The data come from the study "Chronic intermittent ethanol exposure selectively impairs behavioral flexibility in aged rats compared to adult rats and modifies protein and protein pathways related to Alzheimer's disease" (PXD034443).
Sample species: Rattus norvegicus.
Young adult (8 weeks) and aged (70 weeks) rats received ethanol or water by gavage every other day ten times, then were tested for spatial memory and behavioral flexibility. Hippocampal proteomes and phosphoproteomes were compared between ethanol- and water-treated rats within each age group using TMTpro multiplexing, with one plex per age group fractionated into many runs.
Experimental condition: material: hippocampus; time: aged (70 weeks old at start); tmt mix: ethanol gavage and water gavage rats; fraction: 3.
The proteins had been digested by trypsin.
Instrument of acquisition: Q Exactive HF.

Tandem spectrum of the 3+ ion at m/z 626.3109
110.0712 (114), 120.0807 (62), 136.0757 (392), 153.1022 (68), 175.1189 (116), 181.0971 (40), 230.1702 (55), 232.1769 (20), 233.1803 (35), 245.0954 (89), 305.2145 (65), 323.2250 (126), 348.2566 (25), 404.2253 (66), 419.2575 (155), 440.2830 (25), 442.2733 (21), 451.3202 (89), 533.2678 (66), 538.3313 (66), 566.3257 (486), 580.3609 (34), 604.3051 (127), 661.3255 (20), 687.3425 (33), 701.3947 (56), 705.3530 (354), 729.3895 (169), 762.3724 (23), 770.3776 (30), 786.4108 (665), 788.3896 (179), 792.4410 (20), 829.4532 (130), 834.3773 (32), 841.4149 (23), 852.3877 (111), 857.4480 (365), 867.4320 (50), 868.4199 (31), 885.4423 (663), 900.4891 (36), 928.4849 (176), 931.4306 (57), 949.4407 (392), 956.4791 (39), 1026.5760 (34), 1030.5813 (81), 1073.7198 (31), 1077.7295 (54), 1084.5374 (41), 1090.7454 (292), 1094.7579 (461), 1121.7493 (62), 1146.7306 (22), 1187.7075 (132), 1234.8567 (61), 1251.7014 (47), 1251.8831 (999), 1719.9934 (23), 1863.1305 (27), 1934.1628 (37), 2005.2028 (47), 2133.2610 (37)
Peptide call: (+304.21)-NFYGAAPM(+15.99)TAETQR, very strong
Molecular formula: C75[13C]7H126N20[15N]2O26S | Calculated monoisotopic mass: 1875.9110 Da | Mass error: -0.1 ppm | Share of listed intensity explained: 61% | Bonds covered: 12 of 13 | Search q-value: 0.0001 | Protein: Long-chain-fatty-acid--CoA ligase ACSBG1 (Acsbg1, Q924N5) | Measured neutral mass: 1875.911 Da | Order not shown by the fragments: T12-Q13
Peak identities: y1 175.12, y3 404.23, y4 533.27, y5 604.31, y6 705.35, y7 852.39, y8 949.44, b1 419.26, b2 566.33, b3 729.39, b4 786.41, b5 857.45, b6 928.48, y6-H2O 687.34, y7-CH4SO 788.39, y7-H2O 834.38, y8-CH4SO 885.44, y8-H2O 931.43, y9-CH4SO 956.48, y11-CH4SO 1084.54, a2 538.33, a3 701.39, a5 829.45, a6 900.49, internal PM(+15.99) 245.10, F immonium 120.08, Y immonium 136.08, tag ion 305.21